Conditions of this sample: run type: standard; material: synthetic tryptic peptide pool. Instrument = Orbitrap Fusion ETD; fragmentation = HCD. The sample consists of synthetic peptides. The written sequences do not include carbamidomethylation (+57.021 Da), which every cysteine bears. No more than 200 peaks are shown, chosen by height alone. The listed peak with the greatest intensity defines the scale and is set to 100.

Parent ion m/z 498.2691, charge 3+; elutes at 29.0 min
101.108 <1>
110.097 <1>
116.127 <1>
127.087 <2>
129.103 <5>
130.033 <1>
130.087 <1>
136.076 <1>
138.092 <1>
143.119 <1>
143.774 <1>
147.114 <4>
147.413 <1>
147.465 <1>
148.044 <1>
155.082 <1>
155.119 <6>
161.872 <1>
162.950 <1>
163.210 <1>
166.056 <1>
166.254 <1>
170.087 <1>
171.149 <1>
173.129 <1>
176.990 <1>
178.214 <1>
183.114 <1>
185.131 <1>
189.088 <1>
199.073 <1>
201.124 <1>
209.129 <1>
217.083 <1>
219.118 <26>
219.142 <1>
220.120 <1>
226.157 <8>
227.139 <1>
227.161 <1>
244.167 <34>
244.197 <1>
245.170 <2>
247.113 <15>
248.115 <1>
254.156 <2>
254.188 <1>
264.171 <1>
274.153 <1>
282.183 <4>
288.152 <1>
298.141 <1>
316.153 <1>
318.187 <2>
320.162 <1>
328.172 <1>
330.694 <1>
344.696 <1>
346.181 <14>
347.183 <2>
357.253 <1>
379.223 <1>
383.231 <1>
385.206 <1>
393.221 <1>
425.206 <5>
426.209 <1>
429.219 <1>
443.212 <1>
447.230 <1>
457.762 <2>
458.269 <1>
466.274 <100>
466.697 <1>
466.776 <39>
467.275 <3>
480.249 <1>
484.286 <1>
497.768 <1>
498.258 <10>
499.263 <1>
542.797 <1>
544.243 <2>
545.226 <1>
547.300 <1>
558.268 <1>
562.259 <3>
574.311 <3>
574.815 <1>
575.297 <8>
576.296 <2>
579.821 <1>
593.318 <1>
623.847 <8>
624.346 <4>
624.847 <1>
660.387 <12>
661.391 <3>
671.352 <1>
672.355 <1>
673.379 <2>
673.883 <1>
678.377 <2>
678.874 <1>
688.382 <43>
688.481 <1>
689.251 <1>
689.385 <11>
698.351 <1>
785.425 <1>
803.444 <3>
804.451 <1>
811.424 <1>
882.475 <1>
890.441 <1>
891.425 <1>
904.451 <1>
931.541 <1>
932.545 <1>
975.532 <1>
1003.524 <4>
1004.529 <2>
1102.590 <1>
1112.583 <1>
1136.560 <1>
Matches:
#1 M[+15.9949]VVTDPRYSALPK | almost certain
Modifications: oxidation on M1
Chemical formula: C66H109N17O20S
Theoretical neutral mass: 1491.7756 Da
Precursor error: +6.6 ppm
Intensity explained: 84%
Precursor neutral mass: 1491.785 Da
Order taken from the database: P6-A10
Peak annotations: immonium K (101.108), y1-H2O (129.103), y1-NH3 (130.087), immonium Y (136.076), y1 (147.114), int. VT-CO (173.129), b2-CH4SO (183.114), int. AL (185.131), int. TD-CO (189.088), int. TD-H2O (199.073), int. VT (201.124), int. TD (217.083), a2 (219.118), a2 iso1 (220.120), y2-H2O (226.157), y2-NH3 (227.139), y2-H2O iso1 (227.161), y2 (244.167), y2 iso1 (245.170), b2 (247.113), b2 iso1 (248.115), b3-CH4SO (282.183), int. VTD-H2O (298.141), int. VTD (316.153), a3 (318.187), b3-H2O (328.172), y6-H2O++ (330.694), b3 (346.181), b3 iso1 (347.183), y3 (357.253), b4-CH4SO (383.231), b4-H2O (429.219), b4 (447.230), y8-NH3++ (457.762), y8-NH3++ iso1 (458.269), y8++ (466.274), y8++ iso1 (466.776), y8++ iso2 (467.275), b5-CH4SO (498.258), b5-CH4SO iso1 (499.263), b5-H2O (544.243), b5 (562.259), y10++ (574.311), y10++ iso1 (574.815), int. PRYSA (575.297), int. PRYSA iso1 (576.296), y11++ (623.847), y11++ iso1 (624.346), y11++ iso2 (624.847), y12++ (673.379), y12++ iso1 (673.883), int. PRYSAL (688.382), int. PRYSAL iso1 (689.385), y8 (931.541), y8 iso1 (932.545)